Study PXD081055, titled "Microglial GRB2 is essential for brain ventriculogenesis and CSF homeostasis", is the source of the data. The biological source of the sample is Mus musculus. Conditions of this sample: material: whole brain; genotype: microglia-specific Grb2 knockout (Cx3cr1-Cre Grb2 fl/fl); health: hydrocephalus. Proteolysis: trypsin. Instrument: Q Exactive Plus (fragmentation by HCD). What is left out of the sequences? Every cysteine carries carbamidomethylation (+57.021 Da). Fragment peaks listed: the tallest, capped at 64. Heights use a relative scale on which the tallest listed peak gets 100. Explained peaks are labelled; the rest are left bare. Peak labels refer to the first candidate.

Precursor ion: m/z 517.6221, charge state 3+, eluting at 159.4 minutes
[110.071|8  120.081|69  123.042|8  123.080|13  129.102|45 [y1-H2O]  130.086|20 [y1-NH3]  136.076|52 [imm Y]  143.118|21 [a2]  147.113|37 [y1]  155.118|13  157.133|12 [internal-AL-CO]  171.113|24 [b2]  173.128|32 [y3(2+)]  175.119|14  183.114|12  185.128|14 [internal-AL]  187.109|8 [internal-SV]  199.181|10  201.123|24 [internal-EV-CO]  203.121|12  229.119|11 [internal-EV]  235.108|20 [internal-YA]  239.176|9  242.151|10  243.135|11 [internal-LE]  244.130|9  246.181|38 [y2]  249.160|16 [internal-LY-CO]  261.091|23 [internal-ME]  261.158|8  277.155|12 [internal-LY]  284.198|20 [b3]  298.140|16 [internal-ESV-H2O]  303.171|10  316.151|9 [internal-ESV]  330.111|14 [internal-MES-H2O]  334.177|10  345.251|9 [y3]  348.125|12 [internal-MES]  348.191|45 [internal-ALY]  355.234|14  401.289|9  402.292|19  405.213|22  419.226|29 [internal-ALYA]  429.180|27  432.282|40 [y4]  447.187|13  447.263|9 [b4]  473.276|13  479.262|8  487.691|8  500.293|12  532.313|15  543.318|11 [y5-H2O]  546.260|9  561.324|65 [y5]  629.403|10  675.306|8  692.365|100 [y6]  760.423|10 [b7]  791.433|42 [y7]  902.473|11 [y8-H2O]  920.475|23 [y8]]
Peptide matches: {"VALYALEVMESVVK": "99%"}
Formula: C71H119N15O21S | Mass error: +1.2 ppm | Intensity explained: 69% | Bond coverage: 11 of 13 | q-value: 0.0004 | Taxon: Mus musculus | Order taken from the database: V1-A2, A5-L6